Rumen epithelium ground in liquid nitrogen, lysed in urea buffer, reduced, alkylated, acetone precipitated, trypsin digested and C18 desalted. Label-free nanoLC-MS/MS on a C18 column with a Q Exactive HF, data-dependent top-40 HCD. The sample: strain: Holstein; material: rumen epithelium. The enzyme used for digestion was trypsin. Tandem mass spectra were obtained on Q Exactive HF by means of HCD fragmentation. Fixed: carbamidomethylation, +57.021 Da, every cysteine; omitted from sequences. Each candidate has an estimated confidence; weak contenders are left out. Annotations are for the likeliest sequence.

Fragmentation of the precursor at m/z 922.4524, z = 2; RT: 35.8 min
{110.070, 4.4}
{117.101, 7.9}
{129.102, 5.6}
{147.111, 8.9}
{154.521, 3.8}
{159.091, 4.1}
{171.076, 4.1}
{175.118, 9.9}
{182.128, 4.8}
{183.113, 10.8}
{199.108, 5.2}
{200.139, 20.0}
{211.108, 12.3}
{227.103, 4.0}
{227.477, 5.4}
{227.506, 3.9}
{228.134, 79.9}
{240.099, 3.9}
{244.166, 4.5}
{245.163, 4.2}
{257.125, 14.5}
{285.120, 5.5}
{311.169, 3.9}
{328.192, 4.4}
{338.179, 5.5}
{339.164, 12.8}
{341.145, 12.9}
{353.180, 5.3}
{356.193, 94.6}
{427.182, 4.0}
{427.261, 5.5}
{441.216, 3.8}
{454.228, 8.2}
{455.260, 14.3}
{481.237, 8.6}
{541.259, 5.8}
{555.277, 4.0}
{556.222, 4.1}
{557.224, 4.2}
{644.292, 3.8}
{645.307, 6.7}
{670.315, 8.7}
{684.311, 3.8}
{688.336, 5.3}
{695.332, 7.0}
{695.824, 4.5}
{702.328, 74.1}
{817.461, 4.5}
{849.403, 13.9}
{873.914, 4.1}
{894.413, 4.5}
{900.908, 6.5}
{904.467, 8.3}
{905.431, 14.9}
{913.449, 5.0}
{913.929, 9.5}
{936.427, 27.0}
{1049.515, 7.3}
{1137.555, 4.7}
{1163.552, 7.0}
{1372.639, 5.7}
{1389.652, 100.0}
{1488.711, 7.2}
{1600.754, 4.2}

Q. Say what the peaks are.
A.
ion	m/z
y1 +K	147.11
y6	702.33
y7 +F	849.40
y8 +S	936.43
y9 +I	1049.52
y10 +N	1163.55
y12 +PE	1389.65
y12^2+	695.33
y13 +V	1488.71
b2 +VQ	228.13
b3 +Q	356.19
b4 +V	455.26
y1-H2O	129.10
y6-H2O	684.31
y12-NH3	1372.64
b2-NH3	211.11
b3-H2O	338.18
b3-NH3	339.16
a2	200.14
a3	328.19
precursor-H2O^2+	913.45
precursor-NH3^2+	913.93
int(PE-CO)	199.11
int(PE)	227.10
int(QQ)	257.13
int(PEN)	341.15
int(PAEE)	427.18
int(QVPE)	454.23
int(PENIS)	541.26
int(PAEEE)	556.22

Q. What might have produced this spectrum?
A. VQQVPENISFPAEEEK
ID confidence: secure
Also possible: none

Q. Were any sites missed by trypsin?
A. Missed cleavages: none.